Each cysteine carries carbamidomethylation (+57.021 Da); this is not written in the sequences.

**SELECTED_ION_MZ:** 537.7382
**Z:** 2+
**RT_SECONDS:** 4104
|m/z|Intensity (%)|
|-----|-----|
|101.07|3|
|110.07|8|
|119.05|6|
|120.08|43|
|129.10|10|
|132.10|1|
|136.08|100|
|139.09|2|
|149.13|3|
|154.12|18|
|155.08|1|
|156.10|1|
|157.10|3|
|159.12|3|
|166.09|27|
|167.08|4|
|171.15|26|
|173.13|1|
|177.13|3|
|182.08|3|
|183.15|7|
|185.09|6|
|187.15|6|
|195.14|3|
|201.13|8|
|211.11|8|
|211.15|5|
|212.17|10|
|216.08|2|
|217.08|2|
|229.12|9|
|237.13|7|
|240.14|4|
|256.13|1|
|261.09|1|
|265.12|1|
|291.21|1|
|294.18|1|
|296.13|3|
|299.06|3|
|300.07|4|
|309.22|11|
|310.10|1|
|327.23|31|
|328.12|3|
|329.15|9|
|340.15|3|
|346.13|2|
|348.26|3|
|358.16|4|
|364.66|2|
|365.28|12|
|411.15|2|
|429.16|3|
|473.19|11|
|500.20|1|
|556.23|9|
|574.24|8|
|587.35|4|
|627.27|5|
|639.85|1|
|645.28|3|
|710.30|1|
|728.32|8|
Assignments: 120.08 = immonium F; 136.08 = immonium Y; 166.09 = y(1); 201.13 = a(2); 211.11 = b(2)-H2O; 217.08 = int(DT); 229.12 = b(2); 237.13 = int(TY-CO); 265.12 = int(TY); 328.12 = int(TED-H2O); 329.15 = y(2); 340.15 = b(3)-H2O; 346.13 = int(TED); 358.16 = b(3); 473.19 = b(4); 556.23 = b(5)-H2O; 574.24 = b(5); 627.27 = b(6)-H2O; 645.28 = b(6); 728.32 = b(7)-H2O
Potential peptides: {"[Delta:H(2)C(2)]-TTEDTATYF": "85%"}
PTMs: an acetaldehyde adduct on the N-terminus
Monoisotopic mass: 1073.4553 Da
Share of listed intensity explained: 54%
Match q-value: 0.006
Precursor neutral mass: 1073.462 Da

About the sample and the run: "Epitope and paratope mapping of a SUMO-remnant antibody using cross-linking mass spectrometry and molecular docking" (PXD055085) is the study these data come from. Species sampled: Oryctolagus sp. 'Rabbit_OD'. Recorded for this sample: material: purified SUMO-remnant antibody; treatment: cross-linked with NQTGG peptide (DSS). enzyme=chymotrypsin.